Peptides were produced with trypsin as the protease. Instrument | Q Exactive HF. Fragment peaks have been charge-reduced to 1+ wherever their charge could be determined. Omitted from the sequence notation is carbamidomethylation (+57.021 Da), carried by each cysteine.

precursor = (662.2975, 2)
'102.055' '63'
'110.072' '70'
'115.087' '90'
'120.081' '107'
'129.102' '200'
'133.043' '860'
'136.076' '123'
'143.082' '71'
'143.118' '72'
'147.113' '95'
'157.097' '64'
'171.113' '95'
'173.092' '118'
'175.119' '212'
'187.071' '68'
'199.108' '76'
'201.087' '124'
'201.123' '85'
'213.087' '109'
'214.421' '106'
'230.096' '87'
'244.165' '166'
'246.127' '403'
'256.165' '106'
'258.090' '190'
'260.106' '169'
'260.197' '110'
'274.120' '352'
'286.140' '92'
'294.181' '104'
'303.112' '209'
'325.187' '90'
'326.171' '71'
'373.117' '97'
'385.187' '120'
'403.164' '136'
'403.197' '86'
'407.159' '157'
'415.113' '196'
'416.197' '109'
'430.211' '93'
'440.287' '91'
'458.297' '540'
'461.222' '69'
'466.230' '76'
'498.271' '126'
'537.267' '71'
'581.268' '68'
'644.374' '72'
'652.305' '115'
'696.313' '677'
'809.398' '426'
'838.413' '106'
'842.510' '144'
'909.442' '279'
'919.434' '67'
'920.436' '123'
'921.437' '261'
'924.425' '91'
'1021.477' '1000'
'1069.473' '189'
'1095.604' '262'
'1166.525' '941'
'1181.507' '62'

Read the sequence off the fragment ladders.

Precursor: m/z 662.2975; charge: 2+; neutral mass: 1322.580 Da.

y ladder from the C-terminus, baseline water + proton = 19.018:
y1 175.119: +156.101 = R
y 696.313: +521.194 = an unread stretch
y 809.398: +113.085 = L/I
y 924.425: +115.027 = D
y 1021.477: +97.052 = P
y 1181.507: +160.030 = C(+57.02)
Spacing between the final y ion and MH+: 142.08 = a gap consistent with A + A

b series, N-terminal residue first, counted from a proton (1.007):
b2 143.082: +142.075 = a gap consistent with A + A
b3 303.112: +160.030 = C(+57.02)

So far the sequence reads [gap 142.075]CPDL[gap 521.194]R, with masses in place of the unread parts. L is written for L/I.

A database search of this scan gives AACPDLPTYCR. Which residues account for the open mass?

142.075 Da is AA, whose residues add up to 142.074.
521.194 Da is PTYC[Carbamidomethyl], whose residues add up to 521.194.
Calculated mass 1322.575 Da; observed 1322.580 Da.

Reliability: confident, 99%
Fragment ions: 175.119 (y1); 696.313 (y5); 809.398 (y6); 924.425 (y7); 1021.477 (y8); 1181.507 (y9); 143.082 (b2); 303.112 (b3); 115.087 (a2); 326.171 (internal-PDL); 373.117 (internal-CPD); 133.043 (C(cam) immonium); 136.076 (Y immonium)